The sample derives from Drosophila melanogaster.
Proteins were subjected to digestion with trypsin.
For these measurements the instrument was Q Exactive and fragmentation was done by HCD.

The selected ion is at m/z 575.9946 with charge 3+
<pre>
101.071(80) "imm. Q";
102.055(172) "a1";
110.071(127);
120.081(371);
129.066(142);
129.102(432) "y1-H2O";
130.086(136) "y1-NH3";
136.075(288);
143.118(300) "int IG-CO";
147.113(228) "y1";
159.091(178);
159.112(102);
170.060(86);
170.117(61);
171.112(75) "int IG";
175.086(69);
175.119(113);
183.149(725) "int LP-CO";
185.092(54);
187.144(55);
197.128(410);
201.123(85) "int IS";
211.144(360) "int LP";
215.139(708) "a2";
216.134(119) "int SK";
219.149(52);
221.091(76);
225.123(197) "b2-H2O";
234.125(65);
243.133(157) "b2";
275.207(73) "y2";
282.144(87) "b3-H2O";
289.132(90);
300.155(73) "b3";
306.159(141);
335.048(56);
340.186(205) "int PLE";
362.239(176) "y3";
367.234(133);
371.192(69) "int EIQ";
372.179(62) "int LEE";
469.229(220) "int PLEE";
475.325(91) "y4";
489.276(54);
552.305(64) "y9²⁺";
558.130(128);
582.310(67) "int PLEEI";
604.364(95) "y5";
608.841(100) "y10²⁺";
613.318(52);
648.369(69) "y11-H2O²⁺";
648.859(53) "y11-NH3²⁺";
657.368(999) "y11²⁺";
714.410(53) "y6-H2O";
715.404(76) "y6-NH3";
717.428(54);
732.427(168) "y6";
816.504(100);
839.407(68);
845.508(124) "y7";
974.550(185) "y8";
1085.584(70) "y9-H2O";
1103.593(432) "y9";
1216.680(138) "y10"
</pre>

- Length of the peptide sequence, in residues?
  15 amino acid residues.

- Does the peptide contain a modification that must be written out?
  No modifications to list.

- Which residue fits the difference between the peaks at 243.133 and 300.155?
  For a gap of 57.022, the match is glycine (G), with residue mass 57.021.

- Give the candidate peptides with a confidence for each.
  EIGLPLEEIQEISKK
Reliability: firm, 99%

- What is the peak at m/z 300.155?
  It is b3 at m/z 300.155: the first 3 residues (EIG), charge 1+.

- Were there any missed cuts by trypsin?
  The chain stayed uncut after K14, which makes 1.

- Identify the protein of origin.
  Uncharacterized protein, isoform C (Dmel\CG10283, E1JHK9), residues 442 to 456; it is shared, with other genes numbering 2.